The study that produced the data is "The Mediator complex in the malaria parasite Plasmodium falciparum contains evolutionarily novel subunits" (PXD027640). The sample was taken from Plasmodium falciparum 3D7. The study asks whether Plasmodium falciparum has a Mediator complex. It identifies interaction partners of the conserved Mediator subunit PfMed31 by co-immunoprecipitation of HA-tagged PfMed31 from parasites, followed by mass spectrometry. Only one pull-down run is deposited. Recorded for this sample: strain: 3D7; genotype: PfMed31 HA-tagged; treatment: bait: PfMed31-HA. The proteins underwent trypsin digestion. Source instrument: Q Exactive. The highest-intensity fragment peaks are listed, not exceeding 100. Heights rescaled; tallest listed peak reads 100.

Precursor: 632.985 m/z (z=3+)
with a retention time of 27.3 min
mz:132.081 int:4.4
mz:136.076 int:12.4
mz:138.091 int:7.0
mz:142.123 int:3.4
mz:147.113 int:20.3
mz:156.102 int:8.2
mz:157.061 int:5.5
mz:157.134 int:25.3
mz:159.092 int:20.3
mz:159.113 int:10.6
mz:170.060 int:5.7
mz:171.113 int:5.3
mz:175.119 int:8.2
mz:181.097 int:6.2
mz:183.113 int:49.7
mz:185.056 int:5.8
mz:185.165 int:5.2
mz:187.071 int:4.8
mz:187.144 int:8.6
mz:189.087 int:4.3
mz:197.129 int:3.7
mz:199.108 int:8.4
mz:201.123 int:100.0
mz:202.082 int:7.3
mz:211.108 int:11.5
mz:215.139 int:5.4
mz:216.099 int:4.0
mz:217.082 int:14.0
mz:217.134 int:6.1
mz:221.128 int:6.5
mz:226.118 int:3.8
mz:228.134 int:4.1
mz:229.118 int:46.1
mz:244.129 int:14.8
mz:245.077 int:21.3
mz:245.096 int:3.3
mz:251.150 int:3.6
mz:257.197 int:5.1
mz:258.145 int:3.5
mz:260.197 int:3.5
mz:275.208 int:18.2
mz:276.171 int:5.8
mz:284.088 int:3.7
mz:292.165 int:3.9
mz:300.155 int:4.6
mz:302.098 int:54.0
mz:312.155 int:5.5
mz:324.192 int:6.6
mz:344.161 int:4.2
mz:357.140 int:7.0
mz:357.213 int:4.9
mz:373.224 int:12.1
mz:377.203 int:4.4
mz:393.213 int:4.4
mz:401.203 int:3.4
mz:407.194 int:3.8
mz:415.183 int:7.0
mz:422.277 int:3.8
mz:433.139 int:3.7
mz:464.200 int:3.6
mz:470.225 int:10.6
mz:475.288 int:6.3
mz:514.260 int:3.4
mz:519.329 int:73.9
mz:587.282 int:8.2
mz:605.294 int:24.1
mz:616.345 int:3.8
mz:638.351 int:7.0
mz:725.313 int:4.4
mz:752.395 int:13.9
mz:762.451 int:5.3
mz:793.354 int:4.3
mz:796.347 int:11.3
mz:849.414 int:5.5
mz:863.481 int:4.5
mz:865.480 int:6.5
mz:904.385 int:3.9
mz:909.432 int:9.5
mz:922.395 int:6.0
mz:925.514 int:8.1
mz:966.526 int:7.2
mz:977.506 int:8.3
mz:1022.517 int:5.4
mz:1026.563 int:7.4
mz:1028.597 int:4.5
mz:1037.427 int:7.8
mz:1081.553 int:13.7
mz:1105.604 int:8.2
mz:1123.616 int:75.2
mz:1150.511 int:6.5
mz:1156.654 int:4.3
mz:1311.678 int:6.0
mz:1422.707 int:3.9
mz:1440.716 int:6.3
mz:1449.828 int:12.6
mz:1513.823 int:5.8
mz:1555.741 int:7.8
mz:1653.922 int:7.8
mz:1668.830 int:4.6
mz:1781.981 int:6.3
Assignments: y1 +K at 147.113, y2 +K at 275.208, y3 +F at 422.277, y4 +P at 519.329, y6 +KD at 762.451, y7 +Y at 925.514, y8 +T at 1026.563, y9 +P at 1123.616, y11 +GM at 1311.678, y12 +E at 1440.716, y13 +D at 1555.741, y14 +L at 1668.830, b2 +EV at 229.118, y2-H2O at 257.197, y5-H2O at 616.345, y9-H2O at 1105.604, y12-H2O at 1422.707, b2-H2O at 211.108, b3-H2O at 324.192, a2 at 201.123, internal DEG-H2O at 284.088, internal DEG at 302.098, internal PFK at 373.224, internal TYK at 393.213, internal YKD at 407.194, internal LDEG at 415.183, internal DEGM at 433.139, internal PTYKD at 605.294, immonium Y at 136.076
Interpretation: EVLDEGMPTYKDPFKK
Chance of being right: 0.99
PTMs: none; Elemental formula: C86H133N19O27S; Monoisotopic mass: 1895.9339 Da; Bonds covered: 12 of 15; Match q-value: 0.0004; Protein: HSP40, subfamily A (PF3D7_1437900, Q8IL88); Protein positions: 316-331; Organism: Plasmodium falciparum; Measured neutral mass: 1895.933 Da; Stretches of unproven order: E1-V2, G6-M7, K11-D12